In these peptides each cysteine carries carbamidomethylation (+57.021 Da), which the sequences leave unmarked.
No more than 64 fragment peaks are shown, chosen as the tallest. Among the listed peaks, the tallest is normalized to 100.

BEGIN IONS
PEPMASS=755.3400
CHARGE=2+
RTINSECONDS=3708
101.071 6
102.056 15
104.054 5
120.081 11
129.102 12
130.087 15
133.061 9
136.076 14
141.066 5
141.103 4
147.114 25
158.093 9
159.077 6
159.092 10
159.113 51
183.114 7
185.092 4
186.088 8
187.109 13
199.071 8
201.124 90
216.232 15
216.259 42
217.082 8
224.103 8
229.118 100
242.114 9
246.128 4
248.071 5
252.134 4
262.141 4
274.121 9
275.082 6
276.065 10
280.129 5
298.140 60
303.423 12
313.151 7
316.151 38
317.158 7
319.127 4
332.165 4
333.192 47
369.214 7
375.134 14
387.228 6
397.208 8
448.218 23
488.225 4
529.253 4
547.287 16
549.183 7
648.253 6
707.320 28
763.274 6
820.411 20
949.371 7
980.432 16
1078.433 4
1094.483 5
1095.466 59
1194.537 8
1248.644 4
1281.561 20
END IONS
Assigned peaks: 229.12: b2, 201.12: a2, 298.14: b3-H2O, 1095.47: y8, 159.11: int. SV-CO, 333.19: y2, 316.15: b3, 707.32: y5, 147.11: y1, 448.22: y3, 1281.56: y10, 820.41: y6, 547.29: y4, 980.43: y7, 130.09: y1-NH3, 102.06: imm E, 375.13: int. VN(deam)C, 187.11: int. SV, 129.10: y1-H2O, 276.07: int. N(deam)C, 159.09: imm W, 274.12: int. CI, 1194.54: y9, 397.21: b4-H2O, 199.07: int. ES-H2O, 217.08: int. ES, 549.18: int. N(deam)CIC, 248.07: int. N(deam)C-CO, 246.13: int. CI-CO, 1078.43: y8-NH3
Peptide: VESVN(deam)CICVDWK
Posterior probability: 0.99
Mods: deamidation on N5
Calculated mass: 1508.6640 Da
Error: +1.0 ppm
Order taken from the database: V1-E2

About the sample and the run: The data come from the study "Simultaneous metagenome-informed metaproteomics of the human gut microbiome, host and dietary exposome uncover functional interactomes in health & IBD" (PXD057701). Organisms in this study: Homo sapiens and Mus musculus. The protein sample was treated with trypsin for digestion. Acquired with HCD fragmentation.